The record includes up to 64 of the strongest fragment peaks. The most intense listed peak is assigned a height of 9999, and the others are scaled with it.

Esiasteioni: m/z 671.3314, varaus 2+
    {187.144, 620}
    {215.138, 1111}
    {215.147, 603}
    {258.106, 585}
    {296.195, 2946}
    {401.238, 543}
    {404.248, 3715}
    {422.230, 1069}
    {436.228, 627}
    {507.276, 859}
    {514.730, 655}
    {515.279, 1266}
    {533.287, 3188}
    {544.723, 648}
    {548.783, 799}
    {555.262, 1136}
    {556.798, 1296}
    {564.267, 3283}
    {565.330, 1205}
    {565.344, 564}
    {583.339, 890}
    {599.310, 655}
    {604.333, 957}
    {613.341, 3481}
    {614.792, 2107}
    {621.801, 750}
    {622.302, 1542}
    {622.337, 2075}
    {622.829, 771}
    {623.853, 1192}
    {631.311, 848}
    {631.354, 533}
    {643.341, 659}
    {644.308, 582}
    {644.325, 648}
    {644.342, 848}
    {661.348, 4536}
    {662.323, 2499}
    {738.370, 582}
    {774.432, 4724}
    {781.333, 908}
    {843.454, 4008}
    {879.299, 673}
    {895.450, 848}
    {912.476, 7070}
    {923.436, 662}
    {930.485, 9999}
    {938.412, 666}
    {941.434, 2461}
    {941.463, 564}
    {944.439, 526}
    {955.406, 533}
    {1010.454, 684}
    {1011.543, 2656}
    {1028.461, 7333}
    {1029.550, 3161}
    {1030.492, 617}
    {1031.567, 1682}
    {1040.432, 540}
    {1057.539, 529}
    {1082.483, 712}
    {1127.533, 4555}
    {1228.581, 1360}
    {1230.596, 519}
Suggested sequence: LTVSS[Phospho]LQESGLK
Certainty: 99%
Other possibilities: none in contention
Calculated monoisotopic mass: 1340.6589 Da
Share of listed intensity explained: 64%
Source protein: Filamin-A (FLNA, P21333)
Protein positions: 2335-2346
Organism: Homo sapiens
Precursor neutral mass: 1340.648 Da
Peaks accounted for: [(404.248, "y4"), (533.287, "y5"), (661.348, "y6"), (774.432, "y7"), (941.434, "y8"), (1028.461, "y9"), (514.730, "y9²⁺"), (1127.533, "y10"), (564.267, "y10²⁺"), (1228.581, "y11"), (614.792, "y11²⁺"), (215.138, "b2"), (401.238, "b4"), (938.412, "b8"), (515.279, "y5-H2O"), (643.341, "y6-H2O"), (644.325, "y6-NH3"), (843.454, "y8-H3PO4"), (422.230, "y8-H3PO4²⁺"), (930.485, "y9-H3PO4"), (1010.454, "y9-H2O"), (1029.550, "y10-H3PO4"), (555.262, "y10-H2O²⁺"), (296.195, "b3-H2O"), (583.339, "b6-H3PO4"), (187.144, "a2"), (662.323, "parent-H2O²⁺"), (258.106, "int. QE")]

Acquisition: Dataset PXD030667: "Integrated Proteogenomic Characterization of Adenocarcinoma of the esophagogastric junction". Species: Homo sapiens. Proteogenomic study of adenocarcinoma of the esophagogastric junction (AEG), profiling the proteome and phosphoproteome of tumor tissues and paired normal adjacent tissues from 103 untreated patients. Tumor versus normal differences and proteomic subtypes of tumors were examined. Peptides were produced with trypsin as the protease. Measured on autoflex.